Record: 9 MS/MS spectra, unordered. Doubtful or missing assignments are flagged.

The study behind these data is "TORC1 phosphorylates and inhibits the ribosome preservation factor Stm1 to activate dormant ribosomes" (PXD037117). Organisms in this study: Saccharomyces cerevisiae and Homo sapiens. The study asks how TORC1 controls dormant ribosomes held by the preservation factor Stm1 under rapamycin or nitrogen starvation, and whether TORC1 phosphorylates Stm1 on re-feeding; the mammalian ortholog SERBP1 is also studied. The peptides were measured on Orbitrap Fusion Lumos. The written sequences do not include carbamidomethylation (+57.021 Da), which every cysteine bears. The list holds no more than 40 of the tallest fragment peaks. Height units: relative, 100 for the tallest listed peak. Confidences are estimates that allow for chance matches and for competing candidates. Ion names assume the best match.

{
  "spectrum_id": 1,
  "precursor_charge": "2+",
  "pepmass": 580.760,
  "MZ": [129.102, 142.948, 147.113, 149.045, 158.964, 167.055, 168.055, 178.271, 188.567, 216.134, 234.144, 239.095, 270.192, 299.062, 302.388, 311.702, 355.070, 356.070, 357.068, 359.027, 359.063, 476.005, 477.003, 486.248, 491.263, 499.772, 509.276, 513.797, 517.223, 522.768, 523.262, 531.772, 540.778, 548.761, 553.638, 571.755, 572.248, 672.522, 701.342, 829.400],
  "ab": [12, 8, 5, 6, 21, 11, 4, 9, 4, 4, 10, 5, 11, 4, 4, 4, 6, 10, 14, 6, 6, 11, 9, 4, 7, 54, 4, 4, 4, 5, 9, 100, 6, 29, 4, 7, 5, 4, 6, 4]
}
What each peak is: y1 (147.113); y2 (234.144); b2 (270.192); y1-H2O (129.102); y2-H2O (216.134); b4-H3PO4 (486.248); b6-H3PO4 (701.342); b7-H3PO4 (829.400); p-H3PO4^2+ (531.772); p-CH4SO^2+ (548.761); p-H2O^2+ (571.755); p-NH3^2+ (572.248)
Call: RLS[Phospho]M[Oxidation]SQQSK 0.60; else RLSM[Oxidation]S[Phospho]QQSK 0.40

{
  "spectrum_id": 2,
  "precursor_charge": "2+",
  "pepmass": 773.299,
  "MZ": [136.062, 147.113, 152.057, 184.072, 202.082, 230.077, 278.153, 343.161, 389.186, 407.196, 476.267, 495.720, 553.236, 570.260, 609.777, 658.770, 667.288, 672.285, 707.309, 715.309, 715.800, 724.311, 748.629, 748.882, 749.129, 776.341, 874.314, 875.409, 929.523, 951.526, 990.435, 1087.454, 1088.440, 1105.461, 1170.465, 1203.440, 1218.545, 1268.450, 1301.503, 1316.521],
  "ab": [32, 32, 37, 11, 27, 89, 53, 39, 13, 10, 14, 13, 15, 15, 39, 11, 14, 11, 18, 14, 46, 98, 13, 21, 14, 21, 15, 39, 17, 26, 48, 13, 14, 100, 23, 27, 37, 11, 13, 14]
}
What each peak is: y1 (147.113); y2 (278.153); y3 (407.196); y4 (570.260); y6 (874.314); y9 (1203.440); y10 (1316.521); y10^2+ (658.770); b2 (230.077); b3 (343.161); b6 (672.285); b10 (1268.450); y3-H2O (389.186); y4-NH3 (553.236); y6-H3PO4 (776.341); y7-H3PO4 (875.409); y8-H3PO4 (990.435); y8-H3PO4^2+ (495.720); y9-H3PO4 (1105.461); y10-H3PO4 (1218.545); y10-H3PO4^2+ (609.777); y11-H3PO4^2+ (667.288); b10-H3PO4 (1170.465); b11-H3PO4 (1301.503); a2 (202.082); p-H3PO4^2+ (724.311)
Call: NDLDDVS[Phospho]HYEMK 0.99
PTMs: phosphorylation on S7

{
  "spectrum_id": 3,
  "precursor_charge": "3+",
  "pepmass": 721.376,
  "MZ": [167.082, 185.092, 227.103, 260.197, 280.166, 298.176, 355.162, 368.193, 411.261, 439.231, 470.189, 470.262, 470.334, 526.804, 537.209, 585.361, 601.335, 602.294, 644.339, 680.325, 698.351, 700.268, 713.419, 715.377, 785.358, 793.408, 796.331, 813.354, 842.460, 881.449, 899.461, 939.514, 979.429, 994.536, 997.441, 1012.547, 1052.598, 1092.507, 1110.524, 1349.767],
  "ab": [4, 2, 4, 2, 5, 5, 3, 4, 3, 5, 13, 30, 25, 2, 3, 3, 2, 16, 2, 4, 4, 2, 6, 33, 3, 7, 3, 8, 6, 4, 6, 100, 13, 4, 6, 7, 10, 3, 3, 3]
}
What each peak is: y2 (260.197); y4 (470.334); y5 (585.361); y6 (713.419); y7 (842.460); y8 (939.514); y8^2+ (470.262); y9 (1052.598); y9^2+ (526.804); y12 (1349.767); b5 (537.209); b6 (700.268); b7 (813.354); b9 (997.441); b10 (1110.524); b4-H3PO4 (368.193); b5-H3PO4 (439.231); b6-H3PO4 (602.294); b7-NH3 (796.331); b9-H3PO4 (899.461); b9-H2O (979.429); b10-H3PO4 (1012.547); b10-H2O (1092.507); a7 (785.358); p-H2O^3+ (715.377); internal-PS-H2O (167.082); internal-PS (185.092); internal-PE (227.103); internal-LPS-H2O (280.166); internal-LPS (298.176); internal-PEQ (355.162); internal-LPSI (411.261); internal-PEQD (470.189); internal-PEQDPL (680.325)
Call: ANS[Phospho]LAYLPSILPEQDPLLK 0.99
PTMs: phosphorylation on S3

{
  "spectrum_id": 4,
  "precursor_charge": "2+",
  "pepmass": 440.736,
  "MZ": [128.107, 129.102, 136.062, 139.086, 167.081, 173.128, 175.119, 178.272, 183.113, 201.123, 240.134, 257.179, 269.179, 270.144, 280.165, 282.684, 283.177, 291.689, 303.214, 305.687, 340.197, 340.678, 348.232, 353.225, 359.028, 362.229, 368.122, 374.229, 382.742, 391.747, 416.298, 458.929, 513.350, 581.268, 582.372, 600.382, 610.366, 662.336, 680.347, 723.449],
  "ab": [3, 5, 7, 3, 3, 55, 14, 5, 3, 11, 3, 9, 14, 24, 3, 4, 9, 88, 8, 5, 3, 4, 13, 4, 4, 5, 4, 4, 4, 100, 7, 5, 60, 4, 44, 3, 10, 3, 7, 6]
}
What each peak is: y1 (175.119); y2 (303.214); y3 (416.298); y4 (513.350); y4^2+ (257.179); y5 (680.347); y5^2+ (340.678); b2 (201.123); b3 (368.122); y5-H3PO4 (582.372); y5-H2O (662.336); y5-H3PO4^2+ (291.689); y6-H3PO4^2+ (348.232); b2-H2O (183.113); b3-H3PO4 (270.144); a2 (173.128); p-H3PO4^2+ (391.747)
Call: SIS[Phospho]PIKR 0.99
PTMs: phosphorylation on S3

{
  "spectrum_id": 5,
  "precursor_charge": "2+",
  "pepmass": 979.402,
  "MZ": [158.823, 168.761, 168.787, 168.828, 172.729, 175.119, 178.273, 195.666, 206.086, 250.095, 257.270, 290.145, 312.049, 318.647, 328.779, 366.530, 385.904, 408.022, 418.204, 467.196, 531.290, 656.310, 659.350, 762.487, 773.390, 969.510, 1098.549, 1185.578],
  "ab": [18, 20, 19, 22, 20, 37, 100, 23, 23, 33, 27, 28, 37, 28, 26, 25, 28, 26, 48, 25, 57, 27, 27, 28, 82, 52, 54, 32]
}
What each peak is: y1 (175.119); y2 (290.145); y3 (418.204); y4 (531.290); y5 (659.350); y6 (773.390); y8-H3PO4 (969.510); y9-H3PO4 (1098.549); y10-H3PO4 (1185.578)
Call: ETVDDDSET[Phospho]LNQLQDR 0.95
PTMs: phosphorylation on T9

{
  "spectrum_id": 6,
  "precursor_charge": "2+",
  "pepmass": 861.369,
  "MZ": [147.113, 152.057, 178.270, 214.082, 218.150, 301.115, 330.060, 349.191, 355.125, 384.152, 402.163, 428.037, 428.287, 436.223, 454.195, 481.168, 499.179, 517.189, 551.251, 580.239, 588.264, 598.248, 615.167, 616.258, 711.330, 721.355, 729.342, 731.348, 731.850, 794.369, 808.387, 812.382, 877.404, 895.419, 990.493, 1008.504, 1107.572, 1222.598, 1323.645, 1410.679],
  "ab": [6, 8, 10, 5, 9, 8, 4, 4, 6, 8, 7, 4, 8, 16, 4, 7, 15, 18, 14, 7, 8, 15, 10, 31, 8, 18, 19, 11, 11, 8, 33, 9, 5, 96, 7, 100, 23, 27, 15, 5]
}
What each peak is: y1 (147.113); y2 (218.150); y3 (349.191); y4 (436.223); y5 (551.251); y7 (721.355); y8 (808.387); y9 (895.419); y10 (1008.504); y11 (1107.572); y12 (1222.598); y13 (1323.645); y14 (1410.679); b6 (615.167); y9-H2O (877.404); y10-H2O (990.493); b3-H3PO4 (214.082); b4-H3PO4 (301.115); b5-H3PO4 (402.163); b6-H3PO4 (517.189); b7-H3PO4 (616.258); b8-H3PO4 (729.342); p-H3PO4^2+ (812.382)
Call: SGS[Phospho]STDVLSSGIDSMAK 0.55; else S[Phospho]GSSTDVLSSGIDSMAK 0.40; else SGSS[Phospho]TDVLSSGIDSMAK 0.05

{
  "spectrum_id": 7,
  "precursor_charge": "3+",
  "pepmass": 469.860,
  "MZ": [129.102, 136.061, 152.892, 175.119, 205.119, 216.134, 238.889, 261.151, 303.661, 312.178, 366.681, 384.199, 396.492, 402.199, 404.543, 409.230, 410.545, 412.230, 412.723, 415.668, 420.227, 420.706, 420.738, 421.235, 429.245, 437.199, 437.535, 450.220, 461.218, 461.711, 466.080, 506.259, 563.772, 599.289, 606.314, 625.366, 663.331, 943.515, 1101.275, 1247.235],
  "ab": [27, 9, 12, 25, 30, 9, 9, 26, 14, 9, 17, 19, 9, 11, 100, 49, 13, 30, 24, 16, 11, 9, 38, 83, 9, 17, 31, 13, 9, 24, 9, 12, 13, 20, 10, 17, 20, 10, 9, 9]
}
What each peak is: y1 (175.119); y2 (312.178); y3 (409.230); y3^2+ (205.119); y7-H3PO4 (663.331); b4-H3PO4 (450.220); b6-H3PO4 (606.314); b6-H3PO4^2+ (303.661); b8-H3PO4^2+ (415.668); p-H3PO4^3+ (437.199)
Call: S[Phospho]RHSVGS[Phospho]GAPHR 0.55; else SRHS[Phospho]VGS[Phospho]GAPHR 0.45

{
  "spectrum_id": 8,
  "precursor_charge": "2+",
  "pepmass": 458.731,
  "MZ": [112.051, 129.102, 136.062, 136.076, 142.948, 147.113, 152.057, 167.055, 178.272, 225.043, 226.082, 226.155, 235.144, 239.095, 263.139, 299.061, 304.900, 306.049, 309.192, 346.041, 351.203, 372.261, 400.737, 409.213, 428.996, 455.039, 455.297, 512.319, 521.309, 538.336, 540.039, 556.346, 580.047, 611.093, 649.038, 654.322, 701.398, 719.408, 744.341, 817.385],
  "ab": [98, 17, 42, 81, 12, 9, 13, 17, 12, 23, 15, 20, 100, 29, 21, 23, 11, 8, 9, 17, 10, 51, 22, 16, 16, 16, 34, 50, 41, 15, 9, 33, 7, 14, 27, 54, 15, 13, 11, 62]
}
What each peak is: y1 (147.113); y3 (372.261); y5 (654.322); y6 (817.385); b2 (263.139); y1-H2O (129.102); y4-H3PO4 (455.297); y5-H3PO4 (556.346); y6-H3PO4 (719.408); a2 (235.144); internal-PK (226.155); imm Y (136.076)
Call: VYTT[Phospho]PKK 0.98
PTMs: phosphorylation on T4

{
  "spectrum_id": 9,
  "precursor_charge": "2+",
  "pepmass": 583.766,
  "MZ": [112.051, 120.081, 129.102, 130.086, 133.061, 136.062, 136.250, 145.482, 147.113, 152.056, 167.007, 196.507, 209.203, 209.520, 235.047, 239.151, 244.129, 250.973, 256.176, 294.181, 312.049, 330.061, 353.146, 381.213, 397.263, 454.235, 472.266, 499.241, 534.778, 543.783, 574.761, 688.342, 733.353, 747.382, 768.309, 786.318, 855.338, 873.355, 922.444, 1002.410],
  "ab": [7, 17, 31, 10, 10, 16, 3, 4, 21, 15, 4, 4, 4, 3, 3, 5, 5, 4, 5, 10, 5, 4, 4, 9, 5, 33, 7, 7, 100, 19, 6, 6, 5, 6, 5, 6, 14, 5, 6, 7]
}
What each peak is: y1 (147.113); y2 (294.181); y3 (381.213); b2 (256.176); b6 (786.318); b7 (873.355); y1-H2O (129.102); y1-NH3 (130.086); b2-NH3 (239.151); b4-H3PO4 (472.266); b6-H3PO4 (688.342); b6-H2O (768.309); b7-H2O (855.338); b8-H3PO4 (922.444); b8-H2O (1002.410); p-H3PO4^2+ (534.778); p-H2O^2+ (574.761); imm F (120.081)
Call: VRS[Phospho]FSESFK 0.90; else VRSFS[Phospho]ESFK 0.10
PTMs: phosphorylation on S3